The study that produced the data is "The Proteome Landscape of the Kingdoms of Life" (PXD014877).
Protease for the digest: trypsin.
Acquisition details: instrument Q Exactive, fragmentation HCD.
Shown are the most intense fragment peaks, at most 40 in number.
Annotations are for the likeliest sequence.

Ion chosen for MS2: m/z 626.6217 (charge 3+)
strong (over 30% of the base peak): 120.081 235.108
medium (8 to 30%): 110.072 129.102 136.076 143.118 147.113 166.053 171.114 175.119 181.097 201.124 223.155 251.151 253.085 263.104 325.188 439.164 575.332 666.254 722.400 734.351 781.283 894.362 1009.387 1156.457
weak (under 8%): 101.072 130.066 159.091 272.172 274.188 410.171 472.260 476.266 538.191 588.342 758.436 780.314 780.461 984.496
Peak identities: 175.119 = y1 +R | 666.254 = y5 | 781.283 = y6 +D | 894.362 = y7 +I | 1009.387 = y8 +D | 1156.457 = y9 +F | 251.151 = b2 +HI | 476.266 = b5 +PGA | 575.332 = b6 +V | 722.400 = b7 +F | 984.496 = b9 +FD | 223.155 = a2 | 143.118 = int. AV-CO | 171.114 = int. AV | 235.108 = int. FD-CO | 263.104 = int. FD | 325.188 = int. PGAV | 410.171 = int. FFD | 472.260 = int. PGAVF | 110.072 = immonium H | 120.081 = immonium F
Proposed peptides: {"HIPGAVFFDIDQ(deam)C(cam)SDR": 0.70, "something else": 0.30}
Measured neutral mass: 1876.843 Da